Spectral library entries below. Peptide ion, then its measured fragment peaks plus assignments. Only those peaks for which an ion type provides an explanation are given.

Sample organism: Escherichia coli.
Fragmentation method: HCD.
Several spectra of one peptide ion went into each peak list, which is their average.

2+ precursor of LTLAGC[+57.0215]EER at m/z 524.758
(74.061 48)[immonium T] (84.045 37)[immonium E-H2O]
(86.097 999)[immonium L/I] (101.071 44)[internal AG-CO]
(102.055 25)[immonium E] (112.087 19)[immonium R-NH3]
(129.066 30)[internal AG] (157.133 97)[internal LA-CO]
(158.092 38)[y1-NH3] (175.119 188)[y1]
(185.128 73)[internal LA] (187.144 450)[a2]
(197.128 214)[b2-H2O] (215.139 288)[b2]
(218.059 17)[internal GC[+57.0215]] (286.176 28)[internal TLA]
(304.161 92)[y2] (310.212 164)[b3-H2O]
(328.223 16)[b3] (433.204 28)[y3]
(593.234 47)[y4] (633.230 17)[y5-NH3]
(650.256 470)[y5] (704.267 17)[y6-NH3]
(721.293 577)[y6] (834.377 397)[y7]
(935.424 121)[y8]
ID confidence: 99%

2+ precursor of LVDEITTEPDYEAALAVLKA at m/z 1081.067
(185.092 56)[internal PD-CO] (185.165 260)[a2]
(197.128 84)[internal IT-H2O] (201.123 66)[y2-NH3]
(213.087 69)[internal PD] (213.160 236)[b2]
(215.103 64)[internal VD] (215.139 157)[internal IT]
(217.082 59)[internal DE-CO] (218.150 162)[y2]
(242.186 96)[internal LK] (243.133 88)[internal EI]
(245.077 483)[internal DE] (326.171 82)[internal EIT-H2O]
(328.187 359)[b3] (331.234 113)[y3]
(344.145 182)[internal VDE] (344.183 53)[internal EIT]
(358.161 418)[internal DEI] (376.149 54)[internal PDY]
(429.234 224)[a4] (430.302 91)[y4]
(439.216 56)[b4-H2O] (457.229 709)[b4]
(459.207 110)[internal DEIT] (501.340 174)[y5]
(542.320 136)[a5] (570.314 139)[b5]
(576.228 148)[internal PDYEA] (614.423 100)[y6]
(647.266 244)[internal PDYEAA] (685.461 81)[y7]
(754.399 62)[b7-H2O] (756.499 75)[y8]
(883.441 67)[b8-H2O] (1048.606 82)[y10]
(1260.685 999)[y12] (1389.727 206)[y13]
(1490.774 251)[y14] (1591.824 457)[y15]
(1704.906 75)[y16]
ID confidence: 99%

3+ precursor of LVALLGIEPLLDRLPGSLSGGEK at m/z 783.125
(185.129 143)[internal AL] (185.165 446)[a2]
(199.180 79)[internal LL-CO] (213.160 531)[b2]
(215.139 135)[internal IE-CO] (227.102 75)[internal EP]
(227.176 95)[internal LL] (229.118 74)[internal LD]
(230.115 92)[y5-H2O 2+] (243.134 62)[internal IE]
(298.212 142)[internal ALL] (300.156 75)[internal GIE]
(355.235 71)[internal ALLG] (390.199 83)[y4]
(477.229 113)[y5] (761.412 54)[y15-NH3 2+]
(769.931 580)[y15 2+] (825.448 98)[y16-H2O 2+]
(831.423 208)[y9] (834.453 258)[y16 2+]
(890.995 145)[y17 2+] (919.506 999)[y18 2+]
(976.048 489)[y19 2+] (1032.589 129)[y20 2+]
(1068.109 275)[y21 2+] (1100.606 97)[y11]
(1215.631 63)[y12] (1538.858 188)[y15]
ID confidence: 99%

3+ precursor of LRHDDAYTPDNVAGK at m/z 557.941
(129.102 480)[y1-H2O] (130.086 107)[y1-NH3]
(136.076 999)[immonium Y] (147.113 179)[y1]
(186.124 82)[y2-H2O] (204.134 141)[y2]
(213.087 77)[internal PD] (261.643 64)[b4 2+]
(270.193 68)[b2] (275.172 152)[y3]
(319.157 539)[b5 2+] (327.130 164)[internal PDN]
(350.685 388)[y7 2+] (354.675 471)[b6 2+]
(401.208 68)[y8 2+] (426.199 105)[internal PDNV]
(436.205 113)[b7 2+] (477.727 106)[b8-H2O 2+]
(486.730 78)[b8 2+] (488.281 107)[y5]
(497.236 74)[internal PDNVA] (522.279 65)[b4]
(551.938 101)[prec-H2O 3+] (603.312 171)[y6]
(637.303 391)[b5] (640.782 88)[b11-H2O 2+]
(700.363 951)[y7] (708.344 769)[b6]
(801.410 171)[y8] (843.410 142)[a7]
(871.403 321)[b7] (954.438 82)[b8-H2O]
(972.461 74)[b8]
ID confidence: 99%

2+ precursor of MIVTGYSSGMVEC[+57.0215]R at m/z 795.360
(112.087 49)[immonium R-NH3] (133.043 57)[immonium C(cam)]
(136.075 312)[immonium Y] (158.092 100)[y1-NH3]
(173.129 89)[internal VT-CO] (175.119 319)[y1]
(183.113 94)[internal VT-H2O] (201.124 149)[internal VT]
(217.137 999)[a2] (229.117 51)[internal VE]
(240.134 87)[internal VTG-H2O] (245.132 470)[b2]
(258.144 79)[internal VTG] (318.122 54)[y2-NH3]
(322.139 51)[internal TGY] (335.149 206)[y2]
(344.199 48)[b3] (464.192 66)[y3]
(502.273 143)[b5] (751.321 97)[y6]
(838.355 141)[y7] (925.385 248)[y8]
(1088.451 122)[y9] (1145.470 247)[y10]
(1246.517 276)[y11] (1345.591 140)[y12]
ID confidence: 99%